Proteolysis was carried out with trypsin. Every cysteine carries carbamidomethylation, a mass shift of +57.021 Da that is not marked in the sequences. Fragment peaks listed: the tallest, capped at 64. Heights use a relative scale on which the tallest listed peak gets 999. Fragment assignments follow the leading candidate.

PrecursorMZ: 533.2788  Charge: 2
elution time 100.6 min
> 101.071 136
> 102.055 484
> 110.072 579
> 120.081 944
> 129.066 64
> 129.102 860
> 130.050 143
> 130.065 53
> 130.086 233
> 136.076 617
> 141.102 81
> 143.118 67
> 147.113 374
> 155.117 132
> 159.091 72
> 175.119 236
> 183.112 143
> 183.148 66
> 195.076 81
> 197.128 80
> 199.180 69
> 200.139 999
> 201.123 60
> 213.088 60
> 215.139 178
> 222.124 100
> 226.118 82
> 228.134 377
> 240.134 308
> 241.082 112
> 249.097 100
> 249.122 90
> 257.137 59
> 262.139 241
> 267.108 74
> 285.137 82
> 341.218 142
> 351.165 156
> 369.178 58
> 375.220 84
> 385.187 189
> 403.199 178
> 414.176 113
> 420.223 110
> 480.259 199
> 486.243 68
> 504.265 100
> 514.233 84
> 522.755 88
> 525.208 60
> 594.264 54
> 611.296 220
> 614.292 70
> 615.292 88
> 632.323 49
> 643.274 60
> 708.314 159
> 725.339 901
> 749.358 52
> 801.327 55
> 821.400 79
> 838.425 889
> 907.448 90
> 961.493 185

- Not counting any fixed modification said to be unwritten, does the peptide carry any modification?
  None to report.

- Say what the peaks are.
  175.12 (y(1)), 480.26 (y(4)), 611.30 (y(5)), 725.34 (y(6)), 838.43 (y(7)), 228.13 (b(2)), 341.22 (b(3)), 708.31 (y(6)-NH3), 821.40 (y(7)-NH3), 200.14 (a(2)), 120.08 (immonium F)

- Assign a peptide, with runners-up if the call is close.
  NLLNMGFTR 99%